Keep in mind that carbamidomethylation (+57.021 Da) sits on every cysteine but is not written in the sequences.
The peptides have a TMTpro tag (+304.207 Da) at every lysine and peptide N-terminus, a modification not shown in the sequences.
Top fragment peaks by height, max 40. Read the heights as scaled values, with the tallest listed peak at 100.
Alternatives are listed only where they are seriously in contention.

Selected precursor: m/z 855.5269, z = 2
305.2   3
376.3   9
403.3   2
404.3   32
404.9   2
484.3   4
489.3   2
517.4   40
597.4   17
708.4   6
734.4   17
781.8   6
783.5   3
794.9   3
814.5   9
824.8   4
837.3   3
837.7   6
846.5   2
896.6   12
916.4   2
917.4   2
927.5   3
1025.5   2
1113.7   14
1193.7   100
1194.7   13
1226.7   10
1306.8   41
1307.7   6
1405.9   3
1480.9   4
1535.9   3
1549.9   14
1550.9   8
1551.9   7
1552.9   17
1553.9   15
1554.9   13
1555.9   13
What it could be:
  VIPAELGELPVLR, almost certain, 99%
Mods: only the fixed ones
Protein: cAMP-binding proteins-catabolite gene activator and regulatory subunit of cAMP-dependent protein kinase (KY5_5379, A0A291QFU9)
Position in protein: 84-96
Protein's organism: Streptomyces formicae
Measured neutral mass: 1709.039 Da
Termini: one end was not made by the enzyme
Stretches of unproven order: P3-A4, G7-E8, P10-L12
Fragment ions: 484.3 = y4 | 597.4 = y5 | 783.5 = y7 | 896.6 = y8 | 1025.5 = y9 | 1193.7 = y11 | 1306.8 = y12 | 404.3 = b1 | 517.4 = b2 | 814.5 = b5 | 927.5 = b6 | 1113.7 = b8 | 1226.7 = b9 | 1535.9 = b12 | 708.4 = y6-H2O | 1405.9 = b11-NH3 | 376.3 = a1 | 489.3 = a2 | 846.5 = parent-H2O++ | 1194.7 = y11 isotope | 1307.7 = y12 isotope

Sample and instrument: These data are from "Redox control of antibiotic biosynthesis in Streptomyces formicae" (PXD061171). Origin (species): Streptomyces formicae. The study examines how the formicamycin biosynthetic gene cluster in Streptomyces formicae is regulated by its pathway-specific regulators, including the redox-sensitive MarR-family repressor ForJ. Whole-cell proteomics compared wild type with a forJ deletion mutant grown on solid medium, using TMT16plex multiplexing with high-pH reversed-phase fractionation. Sample details: material: whole-cell biomass; medium: SFM agar; time: 5 days growth. The protease used was trypsin. Peptides were fragmented with CID and the spectra were recorded on Orbitrap Eclipse. Low-resolution MS/MS; allow 0.5 m/z on fragment masses.